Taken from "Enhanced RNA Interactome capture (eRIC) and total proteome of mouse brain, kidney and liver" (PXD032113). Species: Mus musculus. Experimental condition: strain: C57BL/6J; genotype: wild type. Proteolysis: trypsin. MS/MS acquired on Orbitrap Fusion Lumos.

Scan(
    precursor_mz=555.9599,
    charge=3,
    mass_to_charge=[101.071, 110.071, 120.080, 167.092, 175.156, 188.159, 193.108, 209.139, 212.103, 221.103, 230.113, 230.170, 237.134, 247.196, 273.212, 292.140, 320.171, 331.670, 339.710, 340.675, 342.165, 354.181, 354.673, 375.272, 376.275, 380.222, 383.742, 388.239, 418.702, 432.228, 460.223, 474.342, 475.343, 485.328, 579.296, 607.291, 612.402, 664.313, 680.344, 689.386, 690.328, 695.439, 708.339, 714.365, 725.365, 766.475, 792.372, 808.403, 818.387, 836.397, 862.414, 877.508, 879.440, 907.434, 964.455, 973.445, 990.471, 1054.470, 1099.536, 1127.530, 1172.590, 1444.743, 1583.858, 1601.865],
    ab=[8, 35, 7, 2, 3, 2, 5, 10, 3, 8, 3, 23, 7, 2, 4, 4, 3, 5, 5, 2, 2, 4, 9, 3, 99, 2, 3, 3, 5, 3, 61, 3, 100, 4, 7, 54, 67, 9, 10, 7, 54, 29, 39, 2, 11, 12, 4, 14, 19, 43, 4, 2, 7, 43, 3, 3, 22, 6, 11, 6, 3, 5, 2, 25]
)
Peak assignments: 101.071 imm Q; 110.071 imm H; 120.080 imm F; 209.139 HV-CO internal; 212.103 TQ-H2O internal; 230.113 TQ internal; 230.170 intact tag; 237.134 HV internal; 376.275 y1; 380.222 y4²⁺; 432.228 a2; 460.223 b2; 475.343 y2; 579.296 a3; 607.291 b3; 612.402 y3; 680.344 a4; 690.328 b4-H2O; 695.439 y4-CH4SO; 708.339 b4; 766.475 y5-CH4SO; 808.403 a5; 818.387 b5-H2O; 836.397 b5; 879.440 a6; 907.434 b6; 990.471 b7-CH4SO; 1054.470 b7; 1127.530 b8-CH4SO
Interpretation: [TMT6plex]-DDFTQAM[Oxidation]HVK[TMT6plex] (secure)
PTMs: a TMT 6/10/11-plex tag on the N-terminus, oxidation on M7 and a TMT 6/10/11-plex tag on K10
Calculated mass: 1664.8598 Da
Precursor error: -1.1 ppm
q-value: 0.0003
Taxon: Mus musculus
Neutral mass: 1664.858 Da
Residues the ladder does not order: D1-D2